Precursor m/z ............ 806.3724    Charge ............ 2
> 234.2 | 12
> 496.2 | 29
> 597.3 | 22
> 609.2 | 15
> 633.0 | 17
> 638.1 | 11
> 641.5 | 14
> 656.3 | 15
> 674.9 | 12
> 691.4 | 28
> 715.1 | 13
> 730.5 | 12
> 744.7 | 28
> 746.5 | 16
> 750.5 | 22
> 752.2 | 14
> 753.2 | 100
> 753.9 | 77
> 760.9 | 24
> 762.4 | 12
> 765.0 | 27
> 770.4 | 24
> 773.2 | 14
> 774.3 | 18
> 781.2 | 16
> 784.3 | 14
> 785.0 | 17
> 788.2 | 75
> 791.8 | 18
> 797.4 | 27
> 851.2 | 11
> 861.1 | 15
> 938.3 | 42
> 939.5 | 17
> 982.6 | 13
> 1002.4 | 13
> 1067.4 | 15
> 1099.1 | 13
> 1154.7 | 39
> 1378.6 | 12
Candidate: ETVQSESNQIC(+45.99)LSK
Posterior probability: 0.99
Modified residues: methylthio (MMTS) blocking on C11 | Chemical formula: C64H110N18O26S2 | Calculated monoisotopic mass: 1610.7280 Da | Intensity explained: 27% | Bond coverage: 7 of 13 | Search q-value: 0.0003 | From protein: Elongation factor 2 (eef-2, P29691) | Observed mass: 1610.730 Da | Residues whose order the peaks leave open: E1-T2, V3-Q4, S7-Q9, C11-L12, S13-K14
Annotation: y2 at 234.2, y4 at 496.2, y5 at 609.2, b6-H2O at 656.3, y12^2 at 691.4, p-H2O^2 at 797.4, y8 at 938.3, y8 isotope at 939.5, y9 at 1067.4, y10 at 1154.7, b12 at 1378.6

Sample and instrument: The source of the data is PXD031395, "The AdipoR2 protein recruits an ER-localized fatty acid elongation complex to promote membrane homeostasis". Species listed for the study: Caenorhabditis elegans and Homo sapiens. Recorded for this sample: material: whole worms; extract: anti-HA immunoprecipitate; method: Orbitrap Fusion, CID ion trap. Proteolytic enzyme: trypsin. Note that fragmentation was by CID. Fragments were measured at unit resolution, so match them within 0.5 m/z.